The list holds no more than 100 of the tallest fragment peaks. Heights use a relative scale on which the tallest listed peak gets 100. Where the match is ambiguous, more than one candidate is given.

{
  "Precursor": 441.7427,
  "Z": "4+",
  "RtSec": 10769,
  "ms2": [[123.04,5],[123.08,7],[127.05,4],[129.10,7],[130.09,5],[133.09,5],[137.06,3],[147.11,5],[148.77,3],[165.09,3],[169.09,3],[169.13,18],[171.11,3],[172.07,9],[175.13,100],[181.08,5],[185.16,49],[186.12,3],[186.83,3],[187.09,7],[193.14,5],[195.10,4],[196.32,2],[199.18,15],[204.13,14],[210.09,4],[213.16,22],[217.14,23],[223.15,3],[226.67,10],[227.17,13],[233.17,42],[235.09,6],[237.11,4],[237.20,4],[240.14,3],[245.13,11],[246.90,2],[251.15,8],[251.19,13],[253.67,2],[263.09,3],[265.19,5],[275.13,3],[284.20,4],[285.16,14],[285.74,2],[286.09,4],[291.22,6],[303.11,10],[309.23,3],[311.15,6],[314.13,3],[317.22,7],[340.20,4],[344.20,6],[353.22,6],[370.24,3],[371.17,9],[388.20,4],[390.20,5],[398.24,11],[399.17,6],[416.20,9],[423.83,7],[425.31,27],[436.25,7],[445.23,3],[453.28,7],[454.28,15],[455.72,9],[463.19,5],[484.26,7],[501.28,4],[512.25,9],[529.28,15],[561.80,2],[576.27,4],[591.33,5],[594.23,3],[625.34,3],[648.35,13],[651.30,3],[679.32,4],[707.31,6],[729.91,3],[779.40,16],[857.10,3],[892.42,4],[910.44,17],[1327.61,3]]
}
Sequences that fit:
#1 LLGNMIVIMMGHHLGK - confident, 99%
Chemical formula: C78H134N22O18S3
Calculated monoisotopic mass: 1762.9409 Da
Matched intensity: 31%
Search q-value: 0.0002
Precursor neutral mass: 1762.942 Da
Ions assigned: {"y1": 147.11, "y2": 204.13, "y3": 317.22, "y4": 454.28, "y5": 591.33, "y6": 648.35, "y7": 779.40, "y7 2+": 390.20, "y8": 910.44, "y8 2+": 455.72, "y10 2+": 561.80, "b2": 227.17, "b3": 284.20, "b4": 398.24, "b5": 529.28, "y1-H2O": 129.10, "y1-NH3": 130.09, "y2-H2O": 186.12, "b5-NH3": 512.25, "b6-NH3": 625.34, "a2": 199.18, "a4": 370.24, "a5": 501.28, "internal LGN": 285.16, "internal GNM": 303.11, "internal MIV": 344.20, "internal LGNM": 416.20, "internal GHHL": 445.23, "internal MGHH": 463.19}

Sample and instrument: Origin (species): Rattus norvegicus. The study asks whether inhaled delta-9-tetrahydrocannabinol (THC) changes the protein cargo of extracellular vesicles circulating in rat cerebrospinal fluid. Male and female rats received acute (single 1 h session) or chronic (14 days) aerosolized THC or vehicle; CSF from 3 rats of the same sex and treatment was pooled per sample and EVs were analysed by label-free proteomics. Sample details: strain: Wistar; material: cerebrospinal fluid extracellular vesicles; extract: size-exclusion EV isolation, RIPA lysis, tryptic digest. The proteins were cleaved with trypsin. Measurements were performed with Q Exactive HF-X as the instrument.